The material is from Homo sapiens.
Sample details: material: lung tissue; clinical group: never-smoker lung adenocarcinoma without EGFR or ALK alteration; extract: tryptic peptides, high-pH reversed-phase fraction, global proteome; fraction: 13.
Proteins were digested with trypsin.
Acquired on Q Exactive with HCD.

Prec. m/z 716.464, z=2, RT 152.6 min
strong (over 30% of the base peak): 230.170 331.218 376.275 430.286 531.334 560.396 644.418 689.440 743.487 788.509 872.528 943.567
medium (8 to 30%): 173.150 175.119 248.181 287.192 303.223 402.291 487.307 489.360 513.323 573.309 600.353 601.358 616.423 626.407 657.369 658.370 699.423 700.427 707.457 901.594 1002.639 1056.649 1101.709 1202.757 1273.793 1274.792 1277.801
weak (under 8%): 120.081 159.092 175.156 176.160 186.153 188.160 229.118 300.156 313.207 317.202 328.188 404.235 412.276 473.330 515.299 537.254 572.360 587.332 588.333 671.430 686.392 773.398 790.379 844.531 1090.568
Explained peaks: y1 +K(+229.16) at 376.275; y2 +I at 489.360; y3 +A at 560.396; y4 +E at 689.440; y5 +V at 788.509; y6 +L at 901.594; y7 +T at 1002.639; y8 +V at 1101.709; b1 +(+229.16)-T at 331.218; b2 +V at 430.286; b3 +T at 531.334; b4 +L at 644.418; b5 +V at 743.487; b6 +E at 872.528; b7 +A at 943.567; b8 +I at 1056.649; y4-H2O at 671.430; b2-H2O at 412.276; b3-H2O at 513.323; b4-H2O at 626.407; a1 at 303.223; a2 at 402.291; a4 at 616.423; a6 at 844.531; prec-H2O^2 at 707.457; internal-VE at 229.118; internal-VEA at 300.156; cleaved tag at 230.170
Candidate: (+229.16)-TVTLVEAIK(+229.16) (confidence 0.99)
Elemental formula: C60[13C]8H120N12[15N]2O18
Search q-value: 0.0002
Residues whose order the peaks leave open: none